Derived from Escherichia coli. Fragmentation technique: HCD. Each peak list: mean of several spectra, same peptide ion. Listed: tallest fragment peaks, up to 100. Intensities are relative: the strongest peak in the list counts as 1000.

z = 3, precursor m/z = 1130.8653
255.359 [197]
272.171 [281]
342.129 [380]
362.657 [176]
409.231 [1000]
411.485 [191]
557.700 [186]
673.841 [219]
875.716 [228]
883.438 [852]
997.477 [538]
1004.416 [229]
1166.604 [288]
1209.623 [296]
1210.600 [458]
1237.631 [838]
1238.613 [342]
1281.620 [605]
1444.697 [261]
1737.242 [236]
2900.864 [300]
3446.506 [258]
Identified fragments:
mz,ion
272.171,y2 +PR
409.231,y3 +H
883.438,y7
997.477,y8 +N
1210.600,y10 +NV
1281.620,y11 +A
1444.697,y12 +Y
1238.613,b11
342.129,int. PDE
First choice: ERPPTTWN[+0.9840]LAAPDEYGFYANVNPYVDHPR (high, 90%)
Chemical formula: C155H216N40O47
Calculated mass: 3389.5742 Da
Bond coverage: 8 of 28
Organism: Escherichia coli
Order taken from the database: E1-A11, P12-F17, N20-V21, P23-D26, P28-R29